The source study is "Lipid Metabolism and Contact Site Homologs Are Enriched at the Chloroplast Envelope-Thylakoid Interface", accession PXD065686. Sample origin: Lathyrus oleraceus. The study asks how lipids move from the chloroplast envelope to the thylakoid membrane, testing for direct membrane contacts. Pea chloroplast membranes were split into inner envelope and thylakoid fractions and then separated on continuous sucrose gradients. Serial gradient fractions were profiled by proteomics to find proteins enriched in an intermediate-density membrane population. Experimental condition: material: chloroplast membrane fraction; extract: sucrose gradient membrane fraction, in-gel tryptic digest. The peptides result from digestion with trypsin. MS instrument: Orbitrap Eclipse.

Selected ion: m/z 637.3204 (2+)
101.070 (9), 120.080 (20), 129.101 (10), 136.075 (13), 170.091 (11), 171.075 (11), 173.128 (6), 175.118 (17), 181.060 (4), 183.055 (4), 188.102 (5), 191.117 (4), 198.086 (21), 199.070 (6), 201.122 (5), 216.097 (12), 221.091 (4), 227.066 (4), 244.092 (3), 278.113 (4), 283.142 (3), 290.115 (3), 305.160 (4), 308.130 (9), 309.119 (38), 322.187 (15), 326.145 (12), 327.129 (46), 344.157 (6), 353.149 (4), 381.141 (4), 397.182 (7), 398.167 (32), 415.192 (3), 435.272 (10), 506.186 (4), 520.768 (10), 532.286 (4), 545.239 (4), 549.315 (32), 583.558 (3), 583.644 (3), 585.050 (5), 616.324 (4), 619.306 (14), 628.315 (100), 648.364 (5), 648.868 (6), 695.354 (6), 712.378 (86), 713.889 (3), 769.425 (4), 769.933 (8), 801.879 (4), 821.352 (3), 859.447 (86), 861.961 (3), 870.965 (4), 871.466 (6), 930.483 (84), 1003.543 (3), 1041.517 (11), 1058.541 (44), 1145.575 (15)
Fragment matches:
175.118 → y1 +R
322.187 → y2 +F
435.272 → y3 +L
549.315 → y4 +N
712.378 → y5 +Y
859.447 → y6 +F
930.483 → y7 +A
1058.541 → y8 +Q
1145.575 → y9 +S
216.097 → b2 +QS
344.157 → b3 +Q
415.192 → b4 +A
305.160 → y2-17
532.286 → y4-17
695.354 → y5-17
1041.517 → y8-17
198.086 → b2-18
199.070 → b2-17
326.145 → b3-18
327.129 → b3-17
397.182 → b4-18
398.167 → b4-17
545.239 → b5-17
821.352 → b7-18
101.070 → a1
188.102 → a2
628.315 → prec-18(2+)
278.113 → int YN
120.080 → F immonium
136.075 → Y immonium
Proposed peptides:
#1 QSQAFYNLFR | 99%
Formula: C59H84N16O16
Cleavages seen: 9 of 9
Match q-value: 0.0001
Measured neutral mass: 1272.626 Da